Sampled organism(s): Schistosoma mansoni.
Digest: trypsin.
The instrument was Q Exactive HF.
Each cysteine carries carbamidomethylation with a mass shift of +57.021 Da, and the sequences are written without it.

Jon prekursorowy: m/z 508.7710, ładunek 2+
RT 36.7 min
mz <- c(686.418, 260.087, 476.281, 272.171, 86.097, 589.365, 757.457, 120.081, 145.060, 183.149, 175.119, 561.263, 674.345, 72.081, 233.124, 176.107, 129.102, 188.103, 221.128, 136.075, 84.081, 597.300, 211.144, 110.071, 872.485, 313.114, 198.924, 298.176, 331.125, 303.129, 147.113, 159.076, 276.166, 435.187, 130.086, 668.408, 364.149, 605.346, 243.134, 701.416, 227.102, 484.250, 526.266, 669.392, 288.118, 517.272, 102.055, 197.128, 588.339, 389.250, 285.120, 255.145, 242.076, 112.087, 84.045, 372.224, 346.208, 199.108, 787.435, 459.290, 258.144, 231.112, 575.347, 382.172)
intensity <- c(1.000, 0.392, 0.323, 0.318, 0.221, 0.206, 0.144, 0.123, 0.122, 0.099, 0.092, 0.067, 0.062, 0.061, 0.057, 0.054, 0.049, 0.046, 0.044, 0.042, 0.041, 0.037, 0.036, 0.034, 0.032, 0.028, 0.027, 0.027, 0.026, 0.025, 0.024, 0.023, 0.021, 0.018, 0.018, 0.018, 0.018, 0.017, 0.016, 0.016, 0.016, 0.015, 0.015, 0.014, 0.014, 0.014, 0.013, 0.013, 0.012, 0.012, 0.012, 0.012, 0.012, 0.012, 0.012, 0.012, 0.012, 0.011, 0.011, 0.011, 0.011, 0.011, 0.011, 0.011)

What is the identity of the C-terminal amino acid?
That is arginine (R).

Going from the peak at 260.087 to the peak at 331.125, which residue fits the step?
Gap 71.038: alanine (A), residue mass 71.037.

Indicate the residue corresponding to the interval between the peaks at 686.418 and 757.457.
Measured gap 71.039 versus residue mass 71.037: a match to alanine (A).

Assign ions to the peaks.
y1	175.119
y2	276.166
y3	389.250
y4	476.281
y5	589.365
y6	686.418
y7	757.457
y8	872.485
b2	145.060
b3	260.087
b4	331.125
y3-NH3	372.224
y6-H2O	668.408
y6-NH3	669.392
b3-H2O	242.076
b4-H2O	313.114
a4	303.129
internal-PI-CO	183.149
internal-PI	211.144
internal-PIS	298.176
L/I immonium	86.097
R-NH3 immonium	112.087

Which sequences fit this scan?
1) SGDAPISLTR (prob. 99%)

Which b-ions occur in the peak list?
b2, b3 and b4.